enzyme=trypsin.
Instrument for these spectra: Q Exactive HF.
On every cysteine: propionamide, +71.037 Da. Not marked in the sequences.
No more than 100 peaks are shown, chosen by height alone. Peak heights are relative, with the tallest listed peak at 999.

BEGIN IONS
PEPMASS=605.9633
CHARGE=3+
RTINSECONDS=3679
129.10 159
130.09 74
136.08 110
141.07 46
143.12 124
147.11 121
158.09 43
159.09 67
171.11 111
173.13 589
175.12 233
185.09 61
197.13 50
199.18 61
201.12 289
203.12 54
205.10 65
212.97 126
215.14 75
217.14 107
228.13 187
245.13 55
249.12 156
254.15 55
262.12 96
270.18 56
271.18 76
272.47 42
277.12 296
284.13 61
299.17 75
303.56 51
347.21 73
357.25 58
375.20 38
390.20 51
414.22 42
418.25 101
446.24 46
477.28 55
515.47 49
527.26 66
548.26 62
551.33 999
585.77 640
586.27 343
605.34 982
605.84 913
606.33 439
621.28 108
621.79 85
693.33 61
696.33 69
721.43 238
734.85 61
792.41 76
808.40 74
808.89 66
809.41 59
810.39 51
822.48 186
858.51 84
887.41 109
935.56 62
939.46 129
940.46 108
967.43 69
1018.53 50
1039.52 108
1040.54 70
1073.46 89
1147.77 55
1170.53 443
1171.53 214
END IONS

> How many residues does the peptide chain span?
17 amino acid residues.

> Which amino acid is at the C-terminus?
R (arginine).

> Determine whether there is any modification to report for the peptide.
No.

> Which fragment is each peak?
y1 +R (175.12); y4 +SQH (527.26); y7 +SSW (887.41); y10 +PGE (1170.53); y10 2+ (585.77); y11 2+ +A (621.28); y14 2+ +GGL (734.85); b2 +SL (201.12); y1-NH3 (158.09); a2 (173.13); int. GGL (228.13); int. FGG (262.12); int. PGE (284.13); int. GGLA (299.17); Imm-W (159.09); y10 2+ isotope (586.27); y11 2+ isotope (621.79); y10 isotope (1171.53)

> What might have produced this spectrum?
SLFGGLAPGESSWSQHR (confident, 99%)

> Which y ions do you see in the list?
y1, y4, y7, y10, y11 and y14.

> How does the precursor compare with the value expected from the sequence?
Calculated m/z 605.9639 implies an error of -1.1 ppm.